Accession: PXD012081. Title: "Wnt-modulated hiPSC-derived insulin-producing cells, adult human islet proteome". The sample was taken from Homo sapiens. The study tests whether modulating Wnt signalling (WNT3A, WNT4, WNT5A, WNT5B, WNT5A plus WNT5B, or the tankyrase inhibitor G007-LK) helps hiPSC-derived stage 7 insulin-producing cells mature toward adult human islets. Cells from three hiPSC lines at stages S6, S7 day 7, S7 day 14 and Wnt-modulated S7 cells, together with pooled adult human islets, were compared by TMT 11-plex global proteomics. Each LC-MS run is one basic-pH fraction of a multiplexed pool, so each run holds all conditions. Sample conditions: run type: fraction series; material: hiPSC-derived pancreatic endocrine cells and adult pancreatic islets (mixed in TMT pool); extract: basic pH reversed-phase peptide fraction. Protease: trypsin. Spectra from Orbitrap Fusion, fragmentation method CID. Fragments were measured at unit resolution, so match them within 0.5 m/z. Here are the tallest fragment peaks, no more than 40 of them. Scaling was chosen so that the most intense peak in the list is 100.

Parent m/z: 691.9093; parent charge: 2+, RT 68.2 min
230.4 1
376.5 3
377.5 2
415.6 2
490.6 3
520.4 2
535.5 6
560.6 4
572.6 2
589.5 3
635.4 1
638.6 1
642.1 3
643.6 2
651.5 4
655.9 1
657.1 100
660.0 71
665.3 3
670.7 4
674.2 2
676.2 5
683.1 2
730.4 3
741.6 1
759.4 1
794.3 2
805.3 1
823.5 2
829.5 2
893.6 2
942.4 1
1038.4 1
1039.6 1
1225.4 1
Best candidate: [TMT6plex]-FLVSM[Oxidation]PSK[TMT6plex] (90%)
Modifications: a TMT 6/10/11-plex tag on the N-terminus, oxidation on M5 and a TMT 6/10/11-plex tag on K8 | Monoisotopic mass: 1381.8045 Da | Precursor error: -0.3 ppm | Intensity explained: 6% | Bond coverage: 4 of 7 | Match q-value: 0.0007 | From protein: Probable RNA-binding protein EIF1AD (EIF1AD, Q8N9N8) | Position in protein: 49-56 | Stretches of unproven order: F1-L2, S4-M5, P6-S7
Explained peaks:
y3: 560.6
b3: 589.5
b2: 490.6
y1: 376.5
precursor-18(2+): 683.1